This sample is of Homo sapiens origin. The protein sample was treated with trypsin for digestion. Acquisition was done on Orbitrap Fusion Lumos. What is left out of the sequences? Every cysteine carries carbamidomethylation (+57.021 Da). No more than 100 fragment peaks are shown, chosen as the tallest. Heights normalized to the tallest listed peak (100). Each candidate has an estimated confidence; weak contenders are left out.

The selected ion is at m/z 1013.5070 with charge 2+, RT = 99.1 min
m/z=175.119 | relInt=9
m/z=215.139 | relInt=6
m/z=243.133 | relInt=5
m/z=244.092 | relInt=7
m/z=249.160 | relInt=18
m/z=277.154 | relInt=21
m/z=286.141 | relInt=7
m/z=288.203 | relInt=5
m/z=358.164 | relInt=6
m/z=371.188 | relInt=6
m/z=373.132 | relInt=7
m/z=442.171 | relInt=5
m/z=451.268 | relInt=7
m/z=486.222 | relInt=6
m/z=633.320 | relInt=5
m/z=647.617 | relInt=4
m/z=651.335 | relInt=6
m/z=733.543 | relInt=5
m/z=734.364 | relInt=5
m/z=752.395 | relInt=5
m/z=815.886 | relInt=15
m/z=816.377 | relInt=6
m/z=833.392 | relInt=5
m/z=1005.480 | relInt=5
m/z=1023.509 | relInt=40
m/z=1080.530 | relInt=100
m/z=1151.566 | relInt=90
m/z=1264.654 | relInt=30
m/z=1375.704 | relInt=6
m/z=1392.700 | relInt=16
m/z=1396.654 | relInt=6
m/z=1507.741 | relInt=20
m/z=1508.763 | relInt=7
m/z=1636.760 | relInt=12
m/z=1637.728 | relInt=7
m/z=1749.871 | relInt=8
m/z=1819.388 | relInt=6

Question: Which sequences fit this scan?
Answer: YLLEDQLAGPSSTEAYIR [0.99]

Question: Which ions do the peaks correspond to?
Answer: 175.119 -> y1, 288.203 -> y2, 451.268 -> y3, 651.335 -> y5, 752.395 -> y6, 1023.509 -> y9, 1080.530 -> y10, 1151.566 -> y11, 1264.654 -> y12, 1392.700 -> y13, 1507.741 -> y14, 1636.760 -> y15, 1749.871 -> y16, 277.154 -> b2, 1375.704 -> y13-NH3, 249.160 -> a2, 215.139 -> int. LE-CO, 243.133 -> int. LE, 244.092 -> int. DQ, 373.132 -> int. EDQ, 486.222 -> int. LEDQ

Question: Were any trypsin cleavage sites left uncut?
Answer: Zero missed sites.

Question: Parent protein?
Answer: 1-phosphatidylinositol 4,5-bisphosphate phosphodiesterase delta-1 (PLCD1, P51178), residues 314 to 331.

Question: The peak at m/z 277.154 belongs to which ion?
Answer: m/z: 277.154 | Ion: b2 | Description: the first 2 residues (YL), charge 1+